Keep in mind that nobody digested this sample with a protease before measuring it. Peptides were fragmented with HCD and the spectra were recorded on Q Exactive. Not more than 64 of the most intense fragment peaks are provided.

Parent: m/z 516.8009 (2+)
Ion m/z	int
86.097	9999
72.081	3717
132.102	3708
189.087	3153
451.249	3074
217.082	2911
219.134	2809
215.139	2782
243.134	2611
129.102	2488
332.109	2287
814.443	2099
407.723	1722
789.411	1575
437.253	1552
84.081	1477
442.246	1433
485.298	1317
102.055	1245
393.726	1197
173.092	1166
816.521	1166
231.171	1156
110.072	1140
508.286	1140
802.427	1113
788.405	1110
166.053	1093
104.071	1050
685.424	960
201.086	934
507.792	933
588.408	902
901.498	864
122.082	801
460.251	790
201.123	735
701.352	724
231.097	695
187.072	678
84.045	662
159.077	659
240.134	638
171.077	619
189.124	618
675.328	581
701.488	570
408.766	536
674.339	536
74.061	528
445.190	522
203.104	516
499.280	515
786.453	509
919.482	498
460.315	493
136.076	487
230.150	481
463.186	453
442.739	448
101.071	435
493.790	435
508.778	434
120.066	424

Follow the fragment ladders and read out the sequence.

The precursor m/z of 516.8009 at charge 2+ translates to a neutral mass of 1031.587 Da.

y series, C-terminal residue first, counted from water plus a proton (19.018):
y1 132.102: +113.084 = L/I
y2 231.171: +99.069 = V
y4 460.315: +229.144 = a mass that would fit K + T
y5 588.408: +128.093 = K
y6 701.488: +113.080 = L/I
y7 816.521: +115.033 = D
From the final y ion to the whole peptide (MH+): 216.07 = a mass that would fit C + L/I, or D + T, or E + S

For the b series, read from the N-terminus and start from a proton (1.007):
b2 217.082: +216.075 = a mass that would fit C + L/I, or D + T, or E + S
b3 332.109: +115.027 = D
b4 445.190: +113.081 = L/I
b6 674.339: +229.149 = a mass that would fit K + T
b7 802.427: +128.088 = K
b8 901.498: +99.071 = V
Gap between the last b ion and the whole peptide (MH+, less water): 113.09 = L/I

From b 674.339, y 460.315 and the neutral mass: 101.05 = T

Together the steps give [216.075]DLKTKVL, with each open stretch written as its mass. Each L may be isoleucine.

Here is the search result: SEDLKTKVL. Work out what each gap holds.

- SE: calculated 216.075, observed 216.075
Peptide mass: 1031.586 Da (calculated).

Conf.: 99%
Assigned peaks:
ion	m/z
imm. V	72.08
imm. T	74.06
imm. E-H2O	84.05
imm. K-NH3	84.08
imm. L/I	86.10
imm. E	102.06
y1	132.10
a2	189.09
b2	217.08
int(KT)	230.15
y2	231.17
b3	332.11
y7 2+	408.77
b8-H2O 2+	442.25
b8-NH3 2+	442.74
b4	445.19
b8 2+	451.25
y4	460.32
p-H2O 2+	507.79
p-NH3 2+	508.29
y5	588.41
b6	674.34
y6	701.49
b7	802.43
y7	816.52
b8	901.50